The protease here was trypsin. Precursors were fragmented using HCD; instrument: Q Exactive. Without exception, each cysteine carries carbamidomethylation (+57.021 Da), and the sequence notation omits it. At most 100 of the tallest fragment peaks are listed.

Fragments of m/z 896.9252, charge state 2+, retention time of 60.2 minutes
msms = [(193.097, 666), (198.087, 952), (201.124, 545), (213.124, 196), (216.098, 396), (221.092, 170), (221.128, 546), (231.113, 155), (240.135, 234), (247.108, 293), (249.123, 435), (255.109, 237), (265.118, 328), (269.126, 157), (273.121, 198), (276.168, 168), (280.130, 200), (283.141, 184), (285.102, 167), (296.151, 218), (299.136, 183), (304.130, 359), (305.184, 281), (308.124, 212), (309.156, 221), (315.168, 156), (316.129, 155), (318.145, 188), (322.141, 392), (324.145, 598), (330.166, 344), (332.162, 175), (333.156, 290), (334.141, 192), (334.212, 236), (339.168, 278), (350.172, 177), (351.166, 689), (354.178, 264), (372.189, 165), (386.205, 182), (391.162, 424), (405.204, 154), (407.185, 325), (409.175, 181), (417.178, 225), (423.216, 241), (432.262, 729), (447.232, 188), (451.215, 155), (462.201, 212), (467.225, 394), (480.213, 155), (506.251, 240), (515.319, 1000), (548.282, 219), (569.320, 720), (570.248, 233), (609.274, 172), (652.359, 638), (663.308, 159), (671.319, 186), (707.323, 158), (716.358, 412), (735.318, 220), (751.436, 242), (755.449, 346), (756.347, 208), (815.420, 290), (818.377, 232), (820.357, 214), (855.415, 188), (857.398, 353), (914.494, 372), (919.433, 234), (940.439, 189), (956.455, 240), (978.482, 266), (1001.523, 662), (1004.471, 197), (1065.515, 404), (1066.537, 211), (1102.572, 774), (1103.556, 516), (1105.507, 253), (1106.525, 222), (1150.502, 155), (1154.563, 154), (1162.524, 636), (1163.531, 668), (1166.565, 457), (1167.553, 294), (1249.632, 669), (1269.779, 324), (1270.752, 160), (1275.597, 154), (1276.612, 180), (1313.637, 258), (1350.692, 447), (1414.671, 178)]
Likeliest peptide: ASGYTFTSYVM(+15.99)HWVK
Reliability: secure
PTMs: oxidation on M11
Precursor error: +3.8 ppm
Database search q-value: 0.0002
Precursor neutral mass: 1791.836 Da
Order not shown by the fragments: A1-G3, W13-K15
Fragment annotation:
b3-H2O: 198.087
b3: 216.098
y3: 432.262
b5-H2O: 462.201
b5: 480.213
y4: 569.320
b6-H2O: 609.274
y5-CH4SO: 652.359
y5: 716.358
y6: 815.420
y7: 978.482
y8-CH4SO: 1001.523
y8: 1065.515
y9-CH4SO: 1102.572
y9: 1166.565
y10-CH4SO: 1249.632
y10: 1313.637
y11: 1414.671